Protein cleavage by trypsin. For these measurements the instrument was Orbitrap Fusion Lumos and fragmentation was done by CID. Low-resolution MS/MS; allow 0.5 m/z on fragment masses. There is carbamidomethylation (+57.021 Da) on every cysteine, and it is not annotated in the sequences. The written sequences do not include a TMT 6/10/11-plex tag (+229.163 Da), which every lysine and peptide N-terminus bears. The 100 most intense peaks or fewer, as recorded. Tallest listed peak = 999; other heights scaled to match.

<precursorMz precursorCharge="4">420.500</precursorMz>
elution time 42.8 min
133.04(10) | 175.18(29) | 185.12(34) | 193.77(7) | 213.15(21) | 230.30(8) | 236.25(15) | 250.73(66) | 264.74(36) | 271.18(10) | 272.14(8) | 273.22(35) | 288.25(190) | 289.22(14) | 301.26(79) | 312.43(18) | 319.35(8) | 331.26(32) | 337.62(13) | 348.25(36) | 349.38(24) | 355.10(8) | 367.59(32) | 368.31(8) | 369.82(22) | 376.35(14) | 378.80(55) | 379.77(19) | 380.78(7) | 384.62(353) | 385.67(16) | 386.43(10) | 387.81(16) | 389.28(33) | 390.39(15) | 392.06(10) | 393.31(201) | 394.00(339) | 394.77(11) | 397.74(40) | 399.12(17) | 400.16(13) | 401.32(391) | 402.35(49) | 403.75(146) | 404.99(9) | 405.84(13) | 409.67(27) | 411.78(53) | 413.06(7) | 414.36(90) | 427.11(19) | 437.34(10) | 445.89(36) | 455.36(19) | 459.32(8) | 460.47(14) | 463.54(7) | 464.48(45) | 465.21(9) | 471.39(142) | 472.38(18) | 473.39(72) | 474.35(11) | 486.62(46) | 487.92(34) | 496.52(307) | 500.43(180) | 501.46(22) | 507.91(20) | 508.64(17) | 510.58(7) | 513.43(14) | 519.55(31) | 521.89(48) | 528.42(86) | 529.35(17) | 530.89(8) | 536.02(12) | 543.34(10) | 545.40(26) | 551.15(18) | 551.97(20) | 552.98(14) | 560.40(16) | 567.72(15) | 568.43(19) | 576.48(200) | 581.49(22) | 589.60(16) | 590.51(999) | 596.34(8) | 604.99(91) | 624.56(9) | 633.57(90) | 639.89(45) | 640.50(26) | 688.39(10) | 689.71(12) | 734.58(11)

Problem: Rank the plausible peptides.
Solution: ALGGCTRPHVILR
Certainty: secure
Next best: none found

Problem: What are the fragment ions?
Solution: y1 (175.18), y4^2 (250.73), a1 (273.22), y2 (288.25), b1 (301.26), y9^3 (384.62), b9^3 (394.00), y3 (401.32), y3 isotope (402.35), y10^3 (403.75), b2 (414.36), y7^2 (445.89), b3 (471.39), b3 isotope (472.38), b7^2 (473.39), y8^2 (496.52), y4 (500.43), y4 isotope (501.46), b8^2 (521.89), b4 (528.42), b4 isotope (529.35), y9^2 (576.48), b9^2 (590.51), y10^2 (604.99), y11^2 (633.57), b10^2 (639.89)

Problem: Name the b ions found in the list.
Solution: b1, b2, b3, b4, b7, b8, b9 and b10.